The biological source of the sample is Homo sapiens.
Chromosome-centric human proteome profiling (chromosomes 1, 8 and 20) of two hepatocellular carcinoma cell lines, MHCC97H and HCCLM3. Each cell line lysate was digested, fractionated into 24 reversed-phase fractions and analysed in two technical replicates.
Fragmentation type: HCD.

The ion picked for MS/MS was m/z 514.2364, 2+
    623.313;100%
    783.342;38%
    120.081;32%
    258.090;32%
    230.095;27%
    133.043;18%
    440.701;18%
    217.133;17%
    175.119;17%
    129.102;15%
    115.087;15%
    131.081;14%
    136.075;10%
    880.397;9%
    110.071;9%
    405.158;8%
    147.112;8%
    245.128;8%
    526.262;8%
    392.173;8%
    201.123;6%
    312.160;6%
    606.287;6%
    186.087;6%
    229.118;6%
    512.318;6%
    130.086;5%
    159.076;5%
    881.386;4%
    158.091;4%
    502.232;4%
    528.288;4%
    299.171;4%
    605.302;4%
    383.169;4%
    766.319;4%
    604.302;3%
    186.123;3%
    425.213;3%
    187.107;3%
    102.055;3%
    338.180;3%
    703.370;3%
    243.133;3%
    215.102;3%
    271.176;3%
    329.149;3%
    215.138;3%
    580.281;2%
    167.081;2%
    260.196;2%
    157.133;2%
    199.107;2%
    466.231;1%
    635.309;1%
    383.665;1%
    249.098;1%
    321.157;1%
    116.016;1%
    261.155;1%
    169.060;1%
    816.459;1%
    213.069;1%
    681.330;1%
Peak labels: 175.119 -> y1 +R; 338.180 -> y2 +Y; 425.213 -> y3 +S; 526.262 -> y4 +T; 623.313 -> y5 +P; 312.160 -> y5++; 783.342 -> y6 +C[+57.0215]; 392.173 -> y6++; 880.397 -> y7 +P; 440.701 -> y7++; 245.128 -> b2 +FP; 405.158 -> b3 +C[+57.0215]; 158.091 -> y1-NH3; 321.157 -> y2-NH3; 605.302 -> y5-H2O; 606.287 -> y5-NH3; 766.319 -> y6-NH3; 383.169 -> y6-H2O++; 383.665 -> y6-NH3++; 217.133 -> a2; 199.107 -> int PT; 230.095 -> int PC[+57.0215]-CO; 258.090 -> int PC[+57.0215]; 120.081 -> immonium F; 133.043 -> immonium C(cam); 136.075 -> immonium Y
Proposed peptide: FPC[+57.0215]PTSYR
Est. probability: 0.99
Modified residues: carbamidomethylation on C3 | Formula: C46H66N12O13S | Monoisotopic mass: 1026.4593 Da | Cleavages seen: 7 of 7 | Protein match: NADPH--cytochrome P450 reductase (POR, P16435) | Protein positions: 361-368 | Protein's organism: Homo sapiens | Neutral mass: 1026.458 Da